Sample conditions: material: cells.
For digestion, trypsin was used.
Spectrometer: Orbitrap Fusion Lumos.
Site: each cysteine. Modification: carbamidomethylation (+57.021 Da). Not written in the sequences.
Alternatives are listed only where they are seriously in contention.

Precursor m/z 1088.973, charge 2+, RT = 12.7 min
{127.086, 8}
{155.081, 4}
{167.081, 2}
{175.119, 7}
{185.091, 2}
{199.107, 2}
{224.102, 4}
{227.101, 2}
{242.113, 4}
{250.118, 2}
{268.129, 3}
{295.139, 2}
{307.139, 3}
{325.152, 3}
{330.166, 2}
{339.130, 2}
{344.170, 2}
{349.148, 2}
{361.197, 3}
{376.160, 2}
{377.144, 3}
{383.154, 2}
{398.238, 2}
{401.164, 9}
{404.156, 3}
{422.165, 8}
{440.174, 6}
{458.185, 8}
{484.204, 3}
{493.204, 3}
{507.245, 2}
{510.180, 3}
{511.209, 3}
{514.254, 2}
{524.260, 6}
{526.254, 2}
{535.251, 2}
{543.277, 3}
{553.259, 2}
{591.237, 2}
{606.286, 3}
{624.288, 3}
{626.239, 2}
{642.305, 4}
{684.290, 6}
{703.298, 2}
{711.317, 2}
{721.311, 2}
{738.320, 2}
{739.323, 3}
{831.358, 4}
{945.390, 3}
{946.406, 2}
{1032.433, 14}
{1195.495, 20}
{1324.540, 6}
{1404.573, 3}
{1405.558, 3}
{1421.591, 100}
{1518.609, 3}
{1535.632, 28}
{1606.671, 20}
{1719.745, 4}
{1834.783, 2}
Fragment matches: 175.119 y1 +R, 361.197 y2 +W, 524.260 y3 +Y, 684.290 y4 +C, 831.358 y5 +F, 1032.433 y7 +SN, 1195.495 y8 +Y, 1324.540 y9 +E, 1421.591 y10 +P, 1535.632 y11 +N, 1606.671 y12 +A, 1719.745 y13 +L, 1834.783 y14 +D, 155.081 b2 +GP, 242.113 b3 +S, 458.185 b5 +TD, 642.305 b7 +LA, 344.170 y2-NH3, 1404.573 y10-NH3, 1518.609 y11-NH3, 224.102 b3-H2O, 325.152 b4-H2O, 440.174 b5-H2O, 553.259 b6-H2O, 739.323 b8-NH3, 127.086 a2, 167.081 internal PS-H2O, 185.091 internal PS, 199.107 internal PE-CO, 227.101 internal PE, 330.166 internal TDL, 349.148 internal SNF, 401.164 internal PSTD, 510.180 internal CYW, 591.237 internal PEYSN
Sequence: GPSTDLANPEYSNFCYWR
ID confidence: firm
Chemical formula: C97H133N25O31S
Theoretical neutral mass: 2175.9320 Da
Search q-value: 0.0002
Neutral mass: 2175.931 Da
Residues whose order the peaks leave open: G1-P2, S12-N13